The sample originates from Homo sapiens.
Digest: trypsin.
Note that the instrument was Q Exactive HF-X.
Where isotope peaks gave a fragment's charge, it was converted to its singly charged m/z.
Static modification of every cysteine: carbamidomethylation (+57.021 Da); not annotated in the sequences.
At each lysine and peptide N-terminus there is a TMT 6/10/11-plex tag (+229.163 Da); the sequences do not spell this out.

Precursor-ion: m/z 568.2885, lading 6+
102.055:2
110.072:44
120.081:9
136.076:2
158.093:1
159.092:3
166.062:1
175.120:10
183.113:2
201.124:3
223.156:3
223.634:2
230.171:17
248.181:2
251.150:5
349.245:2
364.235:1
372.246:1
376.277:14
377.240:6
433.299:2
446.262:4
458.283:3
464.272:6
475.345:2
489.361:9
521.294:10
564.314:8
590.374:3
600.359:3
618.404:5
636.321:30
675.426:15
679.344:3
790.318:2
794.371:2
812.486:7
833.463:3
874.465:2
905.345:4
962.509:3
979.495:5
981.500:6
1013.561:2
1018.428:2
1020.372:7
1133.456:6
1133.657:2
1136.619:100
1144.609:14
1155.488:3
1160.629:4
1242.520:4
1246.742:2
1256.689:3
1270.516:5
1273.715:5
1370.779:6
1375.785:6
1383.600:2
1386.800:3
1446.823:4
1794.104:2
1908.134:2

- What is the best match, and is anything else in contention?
  FSGDLDDQTCREDLHILFSNHGEIK 99%

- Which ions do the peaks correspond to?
  376.277 [y1] | 489.361 [y2] | 618.404 [y3] | 675.426 [y4] | 812.486 [y5] | 1013.561 [y7] | 1160.629 [y8] | 1273.715 [y9] | 1386.800 [y10] | 377.240 [b1] | 464.272 [b2] | 521.294 [b3] | 636.321 [b4] | 1256.689 [y9-NH3] | 446.262 [b2-H2O] | 349.245 [a1] | 364.235 [internal LHI] | 102.055 [imm E] | 110.072 [imm H] | 120.081 [imm F] | 230.171 [cleaved tag]

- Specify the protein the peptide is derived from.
  Lupus La protein (SSB, P05455), residues 236 to 260.

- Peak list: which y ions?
  y1, y2, y3, y4, y5, y7, y8, y9 and y10.

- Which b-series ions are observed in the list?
  b1, b2, b3 and b4.

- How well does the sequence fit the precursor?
  With a calculated m/z of 568.2885, the error comes to 0.0 ppm.